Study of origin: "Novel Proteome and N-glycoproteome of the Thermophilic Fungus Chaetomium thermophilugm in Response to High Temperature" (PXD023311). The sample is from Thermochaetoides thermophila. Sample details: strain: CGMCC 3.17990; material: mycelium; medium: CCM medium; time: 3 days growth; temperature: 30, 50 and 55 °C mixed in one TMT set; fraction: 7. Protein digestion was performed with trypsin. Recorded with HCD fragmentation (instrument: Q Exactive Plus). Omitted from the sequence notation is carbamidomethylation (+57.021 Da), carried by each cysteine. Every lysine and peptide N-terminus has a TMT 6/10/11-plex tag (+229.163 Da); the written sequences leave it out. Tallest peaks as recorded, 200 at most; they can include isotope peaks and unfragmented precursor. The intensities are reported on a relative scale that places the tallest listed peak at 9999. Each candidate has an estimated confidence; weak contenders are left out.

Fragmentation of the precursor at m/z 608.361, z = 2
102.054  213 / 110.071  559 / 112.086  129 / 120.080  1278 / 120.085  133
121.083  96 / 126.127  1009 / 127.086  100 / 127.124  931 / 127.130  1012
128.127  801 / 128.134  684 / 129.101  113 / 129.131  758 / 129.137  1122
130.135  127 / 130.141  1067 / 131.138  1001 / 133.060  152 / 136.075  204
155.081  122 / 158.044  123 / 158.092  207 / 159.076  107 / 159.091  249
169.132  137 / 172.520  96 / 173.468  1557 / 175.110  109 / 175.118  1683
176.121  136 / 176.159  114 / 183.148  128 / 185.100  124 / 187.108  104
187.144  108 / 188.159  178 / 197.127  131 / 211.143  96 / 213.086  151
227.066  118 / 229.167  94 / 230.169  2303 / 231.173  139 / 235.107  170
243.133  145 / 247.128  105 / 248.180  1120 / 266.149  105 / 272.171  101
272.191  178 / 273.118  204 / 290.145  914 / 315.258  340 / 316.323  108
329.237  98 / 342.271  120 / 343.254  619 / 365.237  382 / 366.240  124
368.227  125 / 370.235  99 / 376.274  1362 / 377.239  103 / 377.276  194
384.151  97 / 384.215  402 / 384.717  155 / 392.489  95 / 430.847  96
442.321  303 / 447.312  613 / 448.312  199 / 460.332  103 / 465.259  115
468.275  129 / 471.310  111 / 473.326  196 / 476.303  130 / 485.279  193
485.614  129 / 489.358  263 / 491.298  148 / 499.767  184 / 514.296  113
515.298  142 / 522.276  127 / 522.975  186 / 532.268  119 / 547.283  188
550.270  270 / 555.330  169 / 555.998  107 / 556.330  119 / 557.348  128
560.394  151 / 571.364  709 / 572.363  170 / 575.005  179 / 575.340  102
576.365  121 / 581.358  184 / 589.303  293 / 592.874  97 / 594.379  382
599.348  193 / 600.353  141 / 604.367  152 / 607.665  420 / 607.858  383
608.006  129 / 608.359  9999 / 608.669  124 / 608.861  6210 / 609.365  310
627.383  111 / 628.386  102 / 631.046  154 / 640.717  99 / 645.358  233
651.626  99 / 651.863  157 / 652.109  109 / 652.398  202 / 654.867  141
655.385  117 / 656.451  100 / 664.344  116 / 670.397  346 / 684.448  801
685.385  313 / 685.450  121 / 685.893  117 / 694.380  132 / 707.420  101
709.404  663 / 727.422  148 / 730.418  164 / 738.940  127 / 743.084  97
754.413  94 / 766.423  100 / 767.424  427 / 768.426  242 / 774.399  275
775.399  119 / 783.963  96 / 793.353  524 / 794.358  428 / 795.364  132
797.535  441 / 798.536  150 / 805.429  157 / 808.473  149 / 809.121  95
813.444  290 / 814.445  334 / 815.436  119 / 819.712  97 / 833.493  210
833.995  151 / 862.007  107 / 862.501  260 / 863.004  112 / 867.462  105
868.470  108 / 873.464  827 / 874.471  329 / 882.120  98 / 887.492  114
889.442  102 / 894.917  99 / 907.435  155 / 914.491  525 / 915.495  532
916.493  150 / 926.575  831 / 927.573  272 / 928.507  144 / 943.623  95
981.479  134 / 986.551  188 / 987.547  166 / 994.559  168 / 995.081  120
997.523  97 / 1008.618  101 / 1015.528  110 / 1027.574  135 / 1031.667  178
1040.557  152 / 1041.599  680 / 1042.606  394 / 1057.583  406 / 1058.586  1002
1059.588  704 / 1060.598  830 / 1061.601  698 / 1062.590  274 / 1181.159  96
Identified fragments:
mz,ion
175.118,y1
290.145,y2
532.268,y4
645.358,y5
774.399,y6
873.464,y7
343.254,b1
442.321,b2
571.364,b3
684.448,b4
797.535,b5
926.575,b6
1041.599,b7
158.092,y1-NH3
273.118,y2-NH3
315.258,a1
656.451,a4
599.348,precursor-H2O(2+)
608.359,precursor(2+)
102.054,Imm-E
112.086,Imm-R-NH3
230.169,whole tag
126.127,tag reporter
127.124,tag reporter
127.130,tag reporter
128.127,tag reporter
128.134,tag reporter
129.131,tag reporter
129.137,tag reporter
130.135,tag reporter
130.141,tag reporter
131.138,tag reporter
176.121,y1 iso1
231.173,whole tag iso1
572.363,b3 iso1
608.861,precursor(2+) iso1
609.365,precursor(2+) iso2
685.450,b4 iso1
775.399,y6 iso1
798.536,b5 iso1
874.471,y7 iso1
927.573,b6 iso1
1042.606,b7 iso1
Proposed peptide: IVEIIEDR
Assignment confidence: high
PTMs: only the fixed ones
Molecular formula: C51[13C]4H95N12[15N]O17
Calculated mass: 1214.7073 Da
Explained intensity: 53%
Bond coverage: 7 of 7
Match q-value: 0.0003
Protein: P-type Cu(+) transporter (CTHT_0059110, G0SD65)
Protein positions: 243-250
Neutral mass: 1214.707 Da